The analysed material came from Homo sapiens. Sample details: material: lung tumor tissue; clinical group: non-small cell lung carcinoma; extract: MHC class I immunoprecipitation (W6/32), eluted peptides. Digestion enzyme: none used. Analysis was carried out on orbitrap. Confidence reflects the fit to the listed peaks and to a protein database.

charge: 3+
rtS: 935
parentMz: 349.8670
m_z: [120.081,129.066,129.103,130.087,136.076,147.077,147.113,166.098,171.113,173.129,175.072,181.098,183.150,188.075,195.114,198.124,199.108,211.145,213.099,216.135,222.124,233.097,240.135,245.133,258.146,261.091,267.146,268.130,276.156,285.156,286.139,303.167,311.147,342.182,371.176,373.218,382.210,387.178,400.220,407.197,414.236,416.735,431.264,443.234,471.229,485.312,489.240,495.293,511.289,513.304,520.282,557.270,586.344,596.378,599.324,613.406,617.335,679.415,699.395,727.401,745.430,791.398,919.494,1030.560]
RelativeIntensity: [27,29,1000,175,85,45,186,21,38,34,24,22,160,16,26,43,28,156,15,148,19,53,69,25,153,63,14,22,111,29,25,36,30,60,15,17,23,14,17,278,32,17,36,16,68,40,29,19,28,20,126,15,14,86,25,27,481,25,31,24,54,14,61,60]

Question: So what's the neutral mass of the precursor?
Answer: Neutral mass: 1046.579 Da; formula: (m/z − 1.00728) × 3.

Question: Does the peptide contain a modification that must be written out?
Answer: None.

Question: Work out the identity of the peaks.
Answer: 147.113 y1 +K; 276.156 y2 +E; 407.197 y3 +M; 520.282 y4 +I; 617.335 y5 +P; 745.430 y6 +K; 373.218 y6^2+; 416.735 y7^2+ +S; 919.494 y8 +S; 216.135 b2 +KS; 303.167 b3 +S; 431.264 b4 +K; 129.103 y1-H2O; 130.087 y1-NH3; 258.146 y2-H2O; 599.324 y5-H2O; 198.124 b2-H2O; 199.108 b2-NH3; 285.156 b3-H2O; 286.139 b3-NH3; 414.236 b4-NH3; 511.289 b5-NH3; 147.077 SS-CO internal; 175.072 SS internal; 183.150 PI-CO internal; 211.145 PI internal; 233.097 ME-CO internal; 245.133 IM internal; 261.091 ME internal; 400.220 SSKP internal; 471.229 PIME internal

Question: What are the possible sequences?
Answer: {"KSSKPIMEK": "near certain"}

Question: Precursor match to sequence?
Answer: m/z (calc) = 349.8671; error = -0.2 ppm.

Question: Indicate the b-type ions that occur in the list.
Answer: b2, b3 and b4.

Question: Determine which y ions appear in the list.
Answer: y1, y2, y3, y4, y5, y6, y7 and y8.

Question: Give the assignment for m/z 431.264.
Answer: m/z 431.264 corresponds to b4, i.e. the first 4 residues (KSSK), charge 1+.